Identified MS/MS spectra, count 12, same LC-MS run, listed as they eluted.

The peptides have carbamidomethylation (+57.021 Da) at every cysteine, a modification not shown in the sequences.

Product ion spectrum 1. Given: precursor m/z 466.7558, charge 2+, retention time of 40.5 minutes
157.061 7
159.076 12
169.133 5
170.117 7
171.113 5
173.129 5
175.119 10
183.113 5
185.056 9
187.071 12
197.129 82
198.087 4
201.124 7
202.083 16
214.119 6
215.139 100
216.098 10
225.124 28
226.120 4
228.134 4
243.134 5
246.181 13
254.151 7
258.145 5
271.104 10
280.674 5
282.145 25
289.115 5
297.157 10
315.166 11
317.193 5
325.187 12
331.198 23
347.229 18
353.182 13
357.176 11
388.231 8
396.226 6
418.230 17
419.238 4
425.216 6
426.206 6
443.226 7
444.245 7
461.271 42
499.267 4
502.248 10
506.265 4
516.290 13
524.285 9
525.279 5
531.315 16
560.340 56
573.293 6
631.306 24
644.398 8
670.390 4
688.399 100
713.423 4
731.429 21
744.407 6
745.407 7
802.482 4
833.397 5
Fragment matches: 331.198 y(3), 418.230 y(4), 531.315 y(5), 644.398 y(6), 731.429 y(7), 202.083 b(2), 289.115 b(3), 713.423 y(7)-H2O, 185.056 b(2)-NH3, 271.104 b(3)-H2O
Match: SNSLLSPSK
Est. probability: 0.90
Calculated mass: 931.4975 Da
Precursor neutral mass: 931.497 Da
Order not fixed by the main ion series: S1-N2, P7-K9

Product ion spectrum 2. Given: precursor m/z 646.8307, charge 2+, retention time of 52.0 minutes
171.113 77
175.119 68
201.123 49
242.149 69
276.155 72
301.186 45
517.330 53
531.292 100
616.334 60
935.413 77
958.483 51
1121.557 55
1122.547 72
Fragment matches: 276.155 y(2), 616.334 y(5), 958.483 y(8), 171.113 b(2)
Match: AVYDNLPKDEK via the M+1 peak
Est. probability: 0.90
Calculated mass: 1290.6456 Da
Precursor neutral mass: 1291.647 Da (M+1 peak)
Order not fixed by the main ion series: A1-V2, D4-L6, P7-D9, E10-K11

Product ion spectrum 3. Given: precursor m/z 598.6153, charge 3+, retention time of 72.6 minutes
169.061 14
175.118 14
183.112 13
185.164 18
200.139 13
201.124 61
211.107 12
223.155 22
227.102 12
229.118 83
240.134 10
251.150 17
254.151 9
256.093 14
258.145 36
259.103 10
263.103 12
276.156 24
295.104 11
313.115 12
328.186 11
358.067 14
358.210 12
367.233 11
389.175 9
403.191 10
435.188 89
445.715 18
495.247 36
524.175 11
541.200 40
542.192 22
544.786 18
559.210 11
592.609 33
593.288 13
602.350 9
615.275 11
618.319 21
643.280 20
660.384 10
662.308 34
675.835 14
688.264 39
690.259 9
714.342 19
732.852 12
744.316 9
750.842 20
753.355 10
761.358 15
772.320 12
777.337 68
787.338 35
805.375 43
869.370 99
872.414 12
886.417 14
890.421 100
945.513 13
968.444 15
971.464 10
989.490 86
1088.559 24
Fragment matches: 276.156 y(2), 662.308 y(5), 777.337 y(6), 389.175 y(6)^2, 890.421 y(7), 445.715 y(7)^2, 989.490 y(8), 495.247 y(8)^2, 1088.559 y(9), 544.786 y(9)^2, 618.319 y(10)^2, 675.835 y(11)^2, 732.852 y(12)^2, 761.358 y(13)^2, 559.210 b(6), 258.145 y(2)-H2O, 872.414 y(7)-H2O, 169.061 b(2)-NH3, 256.093 b(3)-NH3, 313.115 b(4)-NH3, 541.200 b(6)-H2O, 688.264 b(7)-H2O, 787.338 b(8)-H2O, 886.417 b(9)-H2O, 750.842 b(14)-H2O^2, 592.609 precursor-H2O^3, 201.124 internal-ID-CO, 229.118 internal-ID, 259.103 internal-SGN, 263.103 internal-DF, 328.186 internal-VID
Match: QGSGNDFVVIDDRDEK
Est. probability: 0.99
Calculated mass: 1792.8228 Da
Precursor neutral mass: 1792.824 Da
Order not fixed by the main ion series: Q1-S3, D12-D14, E15-K16

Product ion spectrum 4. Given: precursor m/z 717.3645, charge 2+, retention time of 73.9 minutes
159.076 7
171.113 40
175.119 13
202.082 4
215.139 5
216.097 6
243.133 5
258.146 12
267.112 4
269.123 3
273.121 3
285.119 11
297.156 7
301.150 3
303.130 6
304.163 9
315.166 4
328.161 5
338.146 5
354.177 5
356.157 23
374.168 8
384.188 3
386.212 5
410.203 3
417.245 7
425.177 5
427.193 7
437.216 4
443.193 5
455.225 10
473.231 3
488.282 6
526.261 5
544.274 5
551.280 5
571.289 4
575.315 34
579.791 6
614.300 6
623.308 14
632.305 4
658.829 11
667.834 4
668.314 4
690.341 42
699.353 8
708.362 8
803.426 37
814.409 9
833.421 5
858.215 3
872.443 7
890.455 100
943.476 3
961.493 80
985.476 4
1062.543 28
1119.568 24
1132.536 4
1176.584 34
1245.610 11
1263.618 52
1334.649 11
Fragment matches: 175.119 y(1), 304.163 y(2), 417.245 y(3), 488.282 y(4), 575.315 y(5), 690.341 y(6), 803.426 y(7), 890.455 y(8), 961.493 y(9), 1062.543 y(10), 1119.568 y(11), 1176.584 y(12), 1263.618 y(13), 632.305 y(13)^2, 1334.649 y(14), 667.834 y(14)^2, 171.113 b(2), 258.146 b(3), 315.166 b(4), 473.231 b(6), 544.274 b(7), 872.443 y(8)-H2O, 437.216 y(8)-NH3^2, 943.476 y(9)-H2O, 551.280 y(11)-H2O^2, 579.791 y(12)-H2O^2, 1245.610 y(13)-H2O, 623.308 y(13)-H2O^2, 658.829 y(14)-H2O^2, 297.156 b(4)-H2O, 354.177 b(5)-H2O, 455.225 b(6)-H2O, 526.261 b(7)-H2O, 708.362 precursor-H2O^2, 159.076 internal-AS, 202.082 internal-SGG, 215.139 internal-IE-CO, 216.097 internal-ASG, 243.133 internal-IE, 273.121 internal-ASGG, 303.130 internal-SGGT
Match: VASGGTASLDSAIER
Est. probability: 0.99
Calculated mass: 1432.7158 Da
Precursor neutral mass: 1432.714 Da
Order not fixed by the main ion series: none

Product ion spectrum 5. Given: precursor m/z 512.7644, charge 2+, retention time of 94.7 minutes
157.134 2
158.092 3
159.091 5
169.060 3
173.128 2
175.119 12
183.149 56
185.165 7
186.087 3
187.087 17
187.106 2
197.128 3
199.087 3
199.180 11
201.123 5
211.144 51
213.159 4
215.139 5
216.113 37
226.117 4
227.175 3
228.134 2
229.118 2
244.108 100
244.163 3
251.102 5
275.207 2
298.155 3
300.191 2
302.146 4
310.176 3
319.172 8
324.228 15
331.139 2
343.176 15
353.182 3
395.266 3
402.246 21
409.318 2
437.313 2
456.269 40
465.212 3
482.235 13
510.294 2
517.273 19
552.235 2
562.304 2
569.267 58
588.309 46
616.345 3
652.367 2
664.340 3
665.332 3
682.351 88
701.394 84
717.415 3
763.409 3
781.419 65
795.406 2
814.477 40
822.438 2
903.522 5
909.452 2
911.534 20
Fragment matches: 175.119 y(1), 319.172 y(3), 482.235 y(4), 569.267 y(5), 682.351 y(6), 781.419 y(7), 244.108 b(2), 343.176 b(3), 158.092 y(1)-NH3, 302.146 y(3)-NH3, 465.212 y(4)-NH3, 552.235 y(5)-NH3, 664.340 y(6)-H2O, 763.409 y(7)-H2O, 216.113 a(2), 173.128 internal-LS-CO, 185.165 internal-VL-CO, 201.123 internal-LS, 213.159 internal-VL, 251.102 internal-SY, 300.191 internal-VLS, 159.091 immonium W
Match: GWVLSYGSR
Est. probability: 0.99
Calculated mass: 1023.5138 Da
Precursor neutral mass: 1023.514 Da
Order not fixed by the main ion series: G1-W2, G7-S8

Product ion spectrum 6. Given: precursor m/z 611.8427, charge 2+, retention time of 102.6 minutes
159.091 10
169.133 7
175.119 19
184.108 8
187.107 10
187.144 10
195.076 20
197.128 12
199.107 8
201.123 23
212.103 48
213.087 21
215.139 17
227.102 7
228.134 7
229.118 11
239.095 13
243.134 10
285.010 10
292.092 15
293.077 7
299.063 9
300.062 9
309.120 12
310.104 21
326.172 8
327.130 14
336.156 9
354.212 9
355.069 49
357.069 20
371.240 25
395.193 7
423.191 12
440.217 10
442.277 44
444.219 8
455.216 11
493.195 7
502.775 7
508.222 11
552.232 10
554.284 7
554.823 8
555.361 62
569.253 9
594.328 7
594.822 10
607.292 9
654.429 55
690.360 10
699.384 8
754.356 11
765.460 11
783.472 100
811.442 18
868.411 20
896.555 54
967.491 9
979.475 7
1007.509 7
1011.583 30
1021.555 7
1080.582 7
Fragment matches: 175.119 y(1), 371.240 y(3), 442.277 y(4), 555.361 y(5), 654.429 y(6), 783.472 y(7), 896.555 y(8), 1011.583 y(9), 554.823 y(10)^2, 212.103 b(2), 327.130 b(3), 440.217 b(4), 569.253 b(5), 354.212 y(3)-NH3, 765.460 y(7)-H2O, 195.076 b(2)-NH3, 309.120 b(3)-H2O, 310.104 b(3)-NH3, 423.191 b(4)-NH3, 552.232 b(5)-NH3, 184.108 a(2), 169.133 internal-PV-CO, 197.128 internal-PV, 201.123 internal-DI-CO, 213.087 internal-PD, 215.139 internal-IE-CO, 229.118 internal-DI, 243.134 internal-IE, 326.172 internal-PDI, 455.216 internal-PDIE, 554.284 internal-PDIEV
Match: NPDIEVLAPVR
Est. probability: 0.99
Calculated mass: 1221.6717 Da
Precursor neutral mass: 1221.671 Da
Order not fixed by the main ion series: P9-V10

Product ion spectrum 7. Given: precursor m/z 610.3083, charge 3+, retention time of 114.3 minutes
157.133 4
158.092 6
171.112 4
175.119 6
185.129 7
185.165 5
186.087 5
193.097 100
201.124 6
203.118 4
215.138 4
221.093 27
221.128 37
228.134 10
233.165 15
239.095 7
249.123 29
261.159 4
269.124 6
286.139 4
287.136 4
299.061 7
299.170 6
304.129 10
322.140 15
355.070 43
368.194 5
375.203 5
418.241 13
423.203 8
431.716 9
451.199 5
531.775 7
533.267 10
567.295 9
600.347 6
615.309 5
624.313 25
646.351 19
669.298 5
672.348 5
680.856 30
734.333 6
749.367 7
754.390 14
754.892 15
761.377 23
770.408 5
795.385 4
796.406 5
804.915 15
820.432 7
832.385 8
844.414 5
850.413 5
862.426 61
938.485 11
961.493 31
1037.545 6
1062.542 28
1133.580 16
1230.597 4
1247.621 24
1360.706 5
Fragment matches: 418.241 y(3), 533.267 y(4), 646.351 y(5), 761.377 y(6), 862.426 y(7), 431.716 y(7)^2, 961.493 y(8), 1062.542 y(9), 531.775 y(9)^2, 1133.580 y(10), 567.295 y(10)^2, 1247.621 y(11), 624.313 y(11)^2, 1360.706 y(12), 680.856 y(12)^2, 754.390 y(13)^2, 804.915 y(14)^2, 221.093 b(2), 322.140 b(3), 844.414 y(7)-H2O, 423.203 y(7)-NH3^2, 1230.597 y(11)-NH3, 615.309 y(11)-H2O^2, 672.348 y(12)-NH3^2, 796.406 y(14)-NH3^2, 304.129 b(3)-H2O, 451.199 b(4)-H2O, 749.367 b(7)-H2O, 850.413 b(8)-H2O, 193.097 a(2), 158.092 internal-NA-CO, 186.087 internal-NA, 201.124 internal-TV, 221.128 internal-TF-CO, 228.134 internal-IN, 233.165 internal-FI-CO, 249.123 internal-TF, 261.159 internal-FI, 269.124 internal-NAT-H2O, 287.136 internal-NAT, 299.170 internal-INA, 375.203 internal-FIN, 754.892 y(13)^2 iso1
Match: GYTFINATVTDIDRDK
Est. probability: 0.99
Calculated mass: 1827.9003 Da
Precursor neutral mass: 1827.903 Da
Order not fixed by the main ion series: G1-Y2, R14-K16

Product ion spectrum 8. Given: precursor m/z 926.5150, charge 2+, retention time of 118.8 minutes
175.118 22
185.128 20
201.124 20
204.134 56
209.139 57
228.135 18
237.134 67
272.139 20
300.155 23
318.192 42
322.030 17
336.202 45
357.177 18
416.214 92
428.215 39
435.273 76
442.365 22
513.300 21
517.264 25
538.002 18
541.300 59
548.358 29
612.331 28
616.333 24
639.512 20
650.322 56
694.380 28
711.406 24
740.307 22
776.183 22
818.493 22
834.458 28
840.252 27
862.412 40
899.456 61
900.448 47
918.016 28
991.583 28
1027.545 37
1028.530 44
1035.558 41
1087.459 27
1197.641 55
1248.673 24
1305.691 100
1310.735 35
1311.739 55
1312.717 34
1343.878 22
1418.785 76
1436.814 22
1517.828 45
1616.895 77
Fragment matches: 204.134 y(2), 416.214 y(4), 517.264 y(5), 616.333 y(6), 899.456 y(9), 1027.545 y(10), 1197.641 y(12), 1310.735 y(13), 185.128 b(2), 428.215 b(4), 541.300 b(5), 711.406 b(7), 694.380 b(7)-NH3, 1418.785 b(14)-NH3, 357.177 internal-LEN, 1311.739 y(13) iso1
Match: ALENILGIKPGEVTPDGK via the M+1 peak
Est. probability: 0.99
Calculated mass: 1850.0149 Da
Precursor neutral mass: 1851.015 Da (M+1 peak)
Order not fixed by the main ion series: A1-L2, E3-N4, P10-E12, P15-D16, G17-K18

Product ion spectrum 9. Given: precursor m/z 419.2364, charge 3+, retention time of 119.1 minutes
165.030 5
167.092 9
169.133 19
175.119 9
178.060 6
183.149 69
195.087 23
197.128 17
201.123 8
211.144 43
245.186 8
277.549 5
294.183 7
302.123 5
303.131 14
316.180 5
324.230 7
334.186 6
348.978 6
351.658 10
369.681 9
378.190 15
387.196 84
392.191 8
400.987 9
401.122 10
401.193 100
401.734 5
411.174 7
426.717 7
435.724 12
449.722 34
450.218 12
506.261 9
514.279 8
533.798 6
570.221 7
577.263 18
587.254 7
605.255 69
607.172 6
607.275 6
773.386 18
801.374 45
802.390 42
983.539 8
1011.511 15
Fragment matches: 245.186 y(2), 195.087 b(2), 605.255 b(5), 303.131 b(5)^2, 351.658 b(6)^2, 801.374 b(7), 401.193 b(7)^2, 449.722 b(8)^2, 1011.511 b(9), 506.261 b(9)^2, 587.254 b(5)-H2O, 392.191 b(7)-H2O^2, 167.092 a(2), 577.263 a(5), 773.386 a(7), 169.133 internal-PV-CO, 183.149 internal-PL-CO, 197.128 internal-PV, 211.144 internal-PL, 294.183 internal-PVP, 324.230 internal-PLL, 334.186 internal-HPV, 411.174 internal-HSW
Match: GHSWHPVPLLI
Est. probability: 0.99
Calculated mass: 1254.6873 Da
Precursor neutral mass: 1254.687 Da
Order not fixed by the main ion series: G1-H2, S3-H5

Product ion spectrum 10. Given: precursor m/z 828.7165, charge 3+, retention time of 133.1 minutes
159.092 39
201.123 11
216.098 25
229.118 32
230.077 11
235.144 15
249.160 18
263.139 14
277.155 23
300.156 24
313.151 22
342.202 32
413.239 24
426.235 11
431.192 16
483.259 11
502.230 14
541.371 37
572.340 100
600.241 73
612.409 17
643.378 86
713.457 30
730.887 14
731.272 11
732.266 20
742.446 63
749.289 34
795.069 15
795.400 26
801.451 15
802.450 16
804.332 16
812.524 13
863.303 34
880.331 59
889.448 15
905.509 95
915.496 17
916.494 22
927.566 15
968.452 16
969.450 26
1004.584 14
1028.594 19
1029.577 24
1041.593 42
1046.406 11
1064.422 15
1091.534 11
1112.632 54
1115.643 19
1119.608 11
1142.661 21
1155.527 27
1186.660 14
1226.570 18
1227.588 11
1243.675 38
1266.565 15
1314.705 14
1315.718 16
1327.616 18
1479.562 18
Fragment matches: 572.340 y(5), 643.378 y(6), 742.446 y(7), 905.509 y(8), 1004.584 y(9), 1119.608 y(10), 749.289 b(6), 880.331 b(7), 1064.422 b(9), 1479.562 b(12), 731.272 b(6)-H2O, 732.266 b(6)-NH3, 863.303 b(7)-NH3, 1046.406 b(9)-H2O, 313.151 internal-PSQ, 426.235 internal-PSQI, 600.241 internal-PSWND, 159.092 immonium W
Match: MPENNYMPSWNDVYVAPSQIK via the M+1 peak
Est. probability: 0.90
Calculated mass: 2482.1297 Da
Precursor neutral mass: 2483.128 Da (M+1 peak)
Order not fixed by the main ion series: M1-Y6, P8-S9, W10-N11, P17-K21

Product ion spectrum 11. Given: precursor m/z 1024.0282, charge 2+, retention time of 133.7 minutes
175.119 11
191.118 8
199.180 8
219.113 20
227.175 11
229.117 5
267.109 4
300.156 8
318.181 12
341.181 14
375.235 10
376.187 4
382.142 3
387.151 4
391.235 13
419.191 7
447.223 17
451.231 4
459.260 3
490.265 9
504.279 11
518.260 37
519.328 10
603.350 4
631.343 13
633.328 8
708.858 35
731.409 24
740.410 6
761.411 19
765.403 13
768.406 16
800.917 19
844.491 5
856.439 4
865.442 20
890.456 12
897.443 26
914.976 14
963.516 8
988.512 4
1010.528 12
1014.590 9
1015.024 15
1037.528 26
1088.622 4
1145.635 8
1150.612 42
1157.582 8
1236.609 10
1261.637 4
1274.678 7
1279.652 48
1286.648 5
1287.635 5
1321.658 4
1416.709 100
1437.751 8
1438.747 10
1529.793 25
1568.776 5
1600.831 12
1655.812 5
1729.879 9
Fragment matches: 391.235 y(3), 519.328 y(4), 731.409 y(6), 844.491 y(7), 1014.590 y(9), 1145.635 y(10), 1274.678 y(11), 1437.751 y(12), 1568.776 y(13), 1655.812 y(14), 227.175 b(2), 459.260 b(4)-H2O, 199.180 a(2), 1438.747 y(12) iso1
Match: ILYSMYEMGLLPDKPFK via the M+2 peak
Est. probability: 0.90
Calculated mass: 2044.0413 Da
Precursor neutral mass: 2046.042 Da (M+2 peak)
Order not fixed by the main ion series: G9-L10, P12-D13, P15-K17

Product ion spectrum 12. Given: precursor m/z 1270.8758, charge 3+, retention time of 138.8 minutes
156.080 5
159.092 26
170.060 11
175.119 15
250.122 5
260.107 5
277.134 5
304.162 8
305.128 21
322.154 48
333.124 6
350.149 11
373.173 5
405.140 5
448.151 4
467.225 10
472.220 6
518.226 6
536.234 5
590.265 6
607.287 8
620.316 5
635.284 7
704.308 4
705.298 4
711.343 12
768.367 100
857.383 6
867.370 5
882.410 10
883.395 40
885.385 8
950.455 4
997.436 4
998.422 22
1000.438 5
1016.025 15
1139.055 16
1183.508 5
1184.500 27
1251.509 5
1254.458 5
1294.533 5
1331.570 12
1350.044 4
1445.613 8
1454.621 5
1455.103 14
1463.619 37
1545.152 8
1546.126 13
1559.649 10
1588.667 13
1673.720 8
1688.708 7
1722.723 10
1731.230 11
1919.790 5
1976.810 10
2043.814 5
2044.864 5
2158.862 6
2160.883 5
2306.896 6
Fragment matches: 175.119 y(1), 304.162 y(2), 467.225 y(3), 711.343 y(5), 768.367 y(6), 883.395 y(7), 998.422 y(8), 1184.500 y(9), 1331.570 y(10), 1445.613 y(11), 1559.649 y(12), 1688.708 y(13), 1294.533 y(22)^2, 1463.619 y(25)^2, 1545.152 y(26)^2, 1588.667 y(27)^2, 1673.720 y(29)^2, 350.149 b(2), 1350.044 y(23)-NH3^2, 1454.621 y(25)-H2O^2, 704.308 b(6)-NH3, 867.370 b(7)-NH3, 1455.103 b(25)-H2O^2, 322.154 a(2), 620.316 internal-PIQSGH, 159.092 immonium W
Match: WYNGLSYPIQSGHGCIGCAENNFWDN[Deamidated]GPFYER via the M+1 peak
Est. probability: 0.90
Calculated mass: 3808.6100 Da
Precursor neutral mass: 3809.606 Da (M+1 peak)
Order not fixed by the main ion series: W1-Y2, G4-L5, P8-Q10, S11-A19, P28-F29

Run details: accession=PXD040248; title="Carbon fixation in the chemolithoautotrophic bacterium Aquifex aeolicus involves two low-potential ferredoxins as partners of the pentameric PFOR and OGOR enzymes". Species: Aquifex aeolicus. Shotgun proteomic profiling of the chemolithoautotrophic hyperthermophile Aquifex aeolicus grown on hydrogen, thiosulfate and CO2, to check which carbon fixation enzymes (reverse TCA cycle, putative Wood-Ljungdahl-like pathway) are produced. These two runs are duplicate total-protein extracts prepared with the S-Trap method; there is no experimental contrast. Recorded for this sample: strain: VF5; material: cells; medium: SME mineral medium with thiosulfate under H2/CO2; time: late exponential phase; extract: total protein extract (5% SDS), S-Trap digestion. Digested with trypsin. The spectra come from Q Exactive, and fragmentation was by HCD.